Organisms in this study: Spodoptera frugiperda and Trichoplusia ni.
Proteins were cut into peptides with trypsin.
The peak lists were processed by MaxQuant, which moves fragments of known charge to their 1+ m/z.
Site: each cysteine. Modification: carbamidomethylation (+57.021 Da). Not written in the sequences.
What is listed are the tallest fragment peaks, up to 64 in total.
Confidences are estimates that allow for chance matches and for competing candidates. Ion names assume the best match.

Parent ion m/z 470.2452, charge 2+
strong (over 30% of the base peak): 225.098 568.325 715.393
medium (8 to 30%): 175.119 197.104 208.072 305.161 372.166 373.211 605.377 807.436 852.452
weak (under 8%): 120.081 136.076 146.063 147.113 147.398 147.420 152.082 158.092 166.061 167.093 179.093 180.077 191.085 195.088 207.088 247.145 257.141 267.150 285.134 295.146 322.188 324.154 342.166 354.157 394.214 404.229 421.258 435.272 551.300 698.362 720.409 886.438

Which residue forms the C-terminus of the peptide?
Arginine, symbol R.

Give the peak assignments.
120.08: F immonium
158.09: y(1)-NH3
175.12: y(1)
197.10: a(2)
207.09: b(2)-H2O
225.10: b(2)
247.15: internal FV
257.14: internal HF-CO
267.15: internal FF-CO
285.13: internal HF
295.15: internal FF
305.16: y(2)-NH3
322.19: y(2)
354.16: b(3)-H2O
372.17: b(3)
394.21: internal FFV
404.23: y(3)-NH3
421.26: y(3)
551.30: y(4)-NH3
568.33: y(4)
698.36: y(5)-NH3
715.39: y(5)
852.45: y(6)

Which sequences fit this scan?
SHFFVFR (secure)

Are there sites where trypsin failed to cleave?
The peptide contains none.

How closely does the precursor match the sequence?
Against the calculated m/z of 470.2454, the error is -0.5 ppm.